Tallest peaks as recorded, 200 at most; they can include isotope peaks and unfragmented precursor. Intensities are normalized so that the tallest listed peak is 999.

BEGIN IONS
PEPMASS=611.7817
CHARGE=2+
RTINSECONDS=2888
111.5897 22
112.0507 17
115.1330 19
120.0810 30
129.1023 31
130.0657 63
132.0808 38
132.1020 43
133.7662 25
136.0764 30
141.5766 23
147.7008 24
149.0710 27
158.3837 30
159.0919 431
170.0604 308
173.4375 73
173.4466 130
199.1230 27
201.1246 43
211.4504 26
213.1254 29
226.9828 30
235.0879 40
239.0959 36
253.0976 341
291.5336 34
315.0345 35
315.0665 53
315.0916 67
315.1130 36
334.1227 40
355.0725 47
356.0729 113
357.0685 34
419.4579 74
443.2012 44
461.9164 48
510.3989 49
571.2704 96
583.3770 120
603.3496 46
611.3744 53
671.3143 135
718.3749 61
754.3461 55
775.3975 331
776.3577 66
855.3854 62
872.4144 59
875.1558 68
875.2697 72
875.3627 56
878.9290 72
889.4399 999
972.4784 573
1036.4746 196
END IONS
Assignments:
ion	m/z
y1	132.10
y5	603.35
y6	718.37
y7	775.40
y8	889.44
y9	1036.47
b2	334.12
y2-18	201.12
y8-17	872.41
y9-64	972.48
internal NGDR	443.20
W immonium	159.09
Plausible peptides:
- WM[+15.9949]NGDRIDSL, probability 99%
Modifications: oxidation on M2
Elemental formula: C51H79N15O18S
Explained intensity: 50%
Bonds covered: 6 of 9
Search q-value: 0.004
From protein: Clusterin (CLU, P10909)
Location: 153-162
Residues whose order the peaks leave open: R6-S9

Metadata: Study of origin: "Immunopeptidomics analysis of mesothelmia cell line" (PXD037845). Sampled organism(s): Homo sapiens. HLA class I immunopeptidome of a patient-derived epithelioid mesothelioma cell line, explored to find candidate tumor antigens (cancer testis antigens, endogenous retrovirus-derived and modified peptides) for vaccines. HLA-I peptides were immunoprecipitated from one cell line and fractionated into 10 pooled RP-HPLC fractions, each analysed by LC-MS/MS. The peptides were measured without protease digestion. The data come from Orbitrap Fusion.